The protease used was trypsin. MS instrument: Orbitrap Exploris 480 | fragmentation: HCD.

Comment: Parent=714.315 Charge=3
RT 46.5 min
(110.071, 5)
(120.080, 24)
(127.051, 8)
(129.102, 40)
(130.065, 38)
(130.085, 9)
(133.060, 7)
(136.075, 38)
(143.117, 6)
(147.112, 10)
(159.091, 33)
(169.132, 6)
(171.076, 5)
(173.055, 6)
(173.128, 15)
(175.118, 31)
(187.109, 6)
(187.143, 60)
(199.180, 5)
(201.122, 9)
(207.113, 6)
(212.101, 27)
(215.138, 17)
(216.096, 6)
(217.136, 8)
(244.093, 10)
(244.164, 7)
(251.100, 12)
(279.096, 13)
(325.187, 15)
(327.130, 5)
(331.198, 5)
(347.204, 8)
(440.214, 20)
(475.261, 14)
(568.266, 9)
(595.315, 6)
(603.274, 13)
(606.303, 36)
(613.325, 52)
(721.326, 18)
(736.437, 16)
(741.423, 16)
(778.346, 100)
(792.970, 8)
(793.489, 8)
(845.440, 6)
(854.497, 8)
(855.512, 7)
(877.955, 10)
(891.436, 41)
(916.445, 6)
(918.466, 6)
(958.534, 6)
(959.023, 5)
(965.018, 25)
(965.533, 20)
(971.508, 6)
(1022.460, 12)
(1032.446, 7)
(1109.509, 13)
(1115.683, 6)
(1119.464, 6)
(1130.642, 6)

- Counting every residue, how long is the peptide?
  Its length is 18 residues.

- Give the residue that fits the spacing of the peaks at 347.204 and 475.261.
  A residue mass of 128.059, that of glutamine (Q), matches the observed gap of 128.057.

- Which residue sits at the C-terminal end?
  Arginine, R.

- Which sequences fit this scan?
  YDPNIDQWSMLGDMQTAR (0.99)

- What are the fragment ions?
  136.075  imm(Y)
159.091  imm(W)
175.118  y1
251.100  a2
279.096  b2
325.187  int. PNI
327.130  int. DPN
347.204  y3
440.214  int. DPNI
475.261  y4
568.266  int. PNIDQ
603.274  b5
606.303  y5
721.326  y6
778.346  y7
891.436  y8
1022.460  y9
1032.446  b8
1109.509  y10
1119.464  b9